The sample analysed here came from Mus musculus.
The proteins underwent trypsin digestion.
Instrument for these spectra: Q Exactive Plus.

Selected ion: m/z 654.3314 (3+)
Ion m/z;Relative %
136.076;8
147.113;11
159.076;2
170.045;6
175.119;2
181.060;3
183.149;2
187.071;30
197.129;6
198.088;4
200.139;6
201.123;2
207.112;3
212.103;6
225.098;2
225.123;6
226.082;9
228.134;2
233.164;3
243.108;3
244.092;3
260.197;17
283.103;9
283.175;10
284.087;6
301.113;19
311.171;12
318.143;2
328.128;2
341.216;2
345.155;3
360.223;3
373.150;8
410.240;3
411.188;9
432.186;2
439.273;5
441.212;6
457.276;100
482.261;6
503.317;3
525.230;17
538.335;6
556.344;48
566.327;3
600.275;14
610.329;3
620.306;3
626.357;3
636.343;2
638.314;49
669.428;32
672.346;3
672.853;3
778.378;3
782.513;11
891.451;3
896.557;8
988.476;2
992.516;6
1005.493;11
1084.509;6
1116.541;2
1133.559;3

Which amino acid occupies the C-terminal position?
Lysine, i.e. K.

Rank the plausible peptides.
  QNFIDPLQNLC(cam)DKDLK: 99%

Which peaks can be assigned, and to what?
260.20 y2; 600.28 b5-H2O; 147.11 y1; 1005.49 y8; 226.08 b2-NH3; 373.15 b3-NH3; 243.11 b2; 672.85 y11^2+ isotope; 778.38 y6; 891.45 y7; 1133.56 y9; 503.32 y4; 672.35 y11^2+; 225.10 b2-H2O; 988.48 y8-NH3; 1116.54 y9-NH3

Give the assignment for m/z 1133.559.
The peak at m/z 1133.559 is y9: the last 9 residues (QNLCDKDLK), charge 1+.

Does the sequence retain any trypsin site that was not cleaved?
1, located after K13.

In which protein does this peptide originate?
Endophilin-A2 (Sh3gl1, Q62419), residues 137 to 152.